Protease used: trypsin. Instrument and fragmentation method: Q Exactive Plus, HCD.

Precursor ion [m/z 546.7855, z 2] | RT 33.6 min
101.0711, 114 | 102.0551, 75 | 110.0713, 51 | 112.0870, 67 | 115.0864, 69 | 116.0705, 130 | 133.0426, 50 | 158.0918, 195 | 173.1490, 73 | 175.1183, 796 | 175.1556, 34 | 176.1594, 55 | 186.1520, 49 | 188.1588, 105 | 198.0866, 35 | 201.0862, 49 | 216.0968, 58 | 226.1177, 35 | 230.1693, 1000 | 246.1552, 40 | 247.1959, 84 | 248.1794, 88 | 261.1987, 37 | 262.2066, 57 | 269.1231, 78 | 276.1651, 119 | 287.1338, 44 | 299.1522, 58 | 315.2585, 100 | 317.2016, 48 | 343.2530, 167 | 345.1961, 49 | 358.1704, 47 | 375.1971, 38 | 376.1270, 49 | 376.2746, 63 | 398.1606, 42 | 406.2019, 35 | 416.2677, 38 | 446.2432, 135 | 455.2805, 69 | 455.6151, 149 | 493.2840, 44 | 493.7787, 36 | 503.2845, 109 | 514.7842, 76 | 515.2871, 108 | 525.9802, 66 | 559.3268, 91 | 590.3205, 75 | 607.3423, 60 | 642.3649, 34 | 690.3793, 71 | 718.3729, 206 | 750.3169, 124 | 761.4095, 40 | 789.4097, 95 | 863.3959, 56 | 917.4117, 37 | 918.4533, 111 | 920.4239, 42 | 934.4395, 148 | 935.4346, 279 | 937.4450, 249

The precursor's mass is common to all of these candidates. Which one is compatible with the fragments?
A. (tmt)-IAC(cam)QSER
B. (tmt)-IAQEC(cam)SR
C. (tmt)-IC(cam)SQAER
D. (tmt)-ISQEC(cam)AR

Chosen: C ((tmt)-IC(cam)SQAER). b and y ions with a match: 5 for A, 4 for B, 9 for C and 5 for D.

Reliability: 99%
Peak labels: whole tag at 230.1693, y1 at 175.1183, b4 at 718.3729, y1-NH3 at 158.0918, b1 at 343.2530, y6 at 750.3169, immonium Q at 101.0711, b6 at 918.4533, b2 at 503.2845, a1 at 315.2585, b5 at 789.4097, immonium E at 102.0551, b3 at 590.3205, a4 at 690.3793, immonium R-NH3 at 112.0870, immonium C(cam) at 133.0426, internal C(cam)SQ at 376.1270, y3-NH3 at 358.1704, y2-NH3 at 287.1338, a5 at 761.4095, y3 at 375.1971